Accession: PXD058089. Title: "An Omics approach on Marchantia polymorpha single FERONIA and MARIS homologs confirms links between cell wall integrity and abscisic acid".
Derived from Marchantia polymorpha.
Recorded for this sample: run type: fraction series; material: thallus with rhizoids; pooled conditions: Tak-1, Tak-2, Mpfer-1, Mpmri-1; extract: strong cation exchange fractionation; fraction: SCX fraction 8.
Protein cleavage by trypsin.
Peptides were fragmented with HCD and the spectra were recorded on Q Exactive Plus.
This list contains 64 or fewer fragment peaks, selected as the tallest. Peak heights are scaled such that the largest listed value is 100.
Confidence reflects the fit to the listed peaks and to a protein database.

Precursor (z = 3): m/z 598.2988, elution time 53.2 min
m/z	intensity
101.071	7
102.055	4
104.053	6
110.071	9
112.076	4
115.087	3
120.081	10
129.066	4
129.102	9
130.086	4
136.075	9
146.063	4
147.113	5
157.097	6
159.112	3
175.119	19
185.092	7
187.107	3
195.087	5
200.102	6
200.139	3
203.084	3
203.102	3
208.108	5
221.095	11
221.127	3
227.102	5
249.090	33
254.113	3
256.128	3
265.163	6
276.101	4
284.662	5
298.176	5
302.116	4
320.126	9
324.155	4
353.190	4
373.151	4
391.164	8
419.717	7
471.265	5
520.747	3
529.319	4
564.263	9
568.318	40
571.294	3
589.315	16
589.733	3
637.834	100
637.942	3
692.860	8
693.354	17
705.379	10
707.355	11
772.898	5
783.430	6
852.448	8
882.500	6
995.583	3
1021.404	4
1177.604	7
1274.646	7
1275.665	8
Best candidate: M(ox)TAAQPPEVFHPPAQR, probability 99%
Formula: C79H121N23O23S
Theoretical neutral mass: 1791.8726 Da
Error: +1.1 ppm
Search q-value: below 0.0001
Neutral mass: 1791.875 Da
Annotation:
101.071	7	immonium Q
102.055	4	immonium E
104.053	6	immonium M
110.071	9	immonium H
112.076	4	?
115.087	3	?
120.081	10	immonium F
129.066	4	?
129.102	9	?
130.086	4	?
136.075	9	?
146.063	4	?
147.113	5	?
157.097	6	?
159.112	3	?
175.119	19	y1
185.092	7	b2-CH4SO
187.107	3	?
195.087	5	?
200.102	6	internal AQ
200.139	3	?
203.084	3	?
203.102	3	?
208.108	5	?
221.095	11	a2
221.127	3	?
227.102	5	internal PE
249.090	33	b2
254.113	3	?
256.128	3	b3-CH4SO
265.163	6	?
276.101	4	?
284.662	5	y5²⁺
298.176	5	?
302.116	4	b3-H2O
320.126	9	b3
324.155	4	internal PPE
353.190	4	y6²⁺
373.151	4	b4-H2O
391.164	8	b4
419.717	7	?
471.265	5	y4
520.747	3	?
529.319	4	?
564.263	9	?
568.318	40	y5
571.294	3	?
589.315	16	y10²⁺
589.733	3	?
637.834	100	y11²⁺
637.942	3	?
692.860	8	y12-H2O²⁺
693.354	17	y12-NH3²⁺
705.379	10	y6
707.355	11	?
772.898	5	y14²⁺
783.430	6	?
852.448	8	y7
882.500	6	?
995.583	3	?
1021.404	4	?
1177.604	7	y10
1274.646	7	y11
1275.665	8	?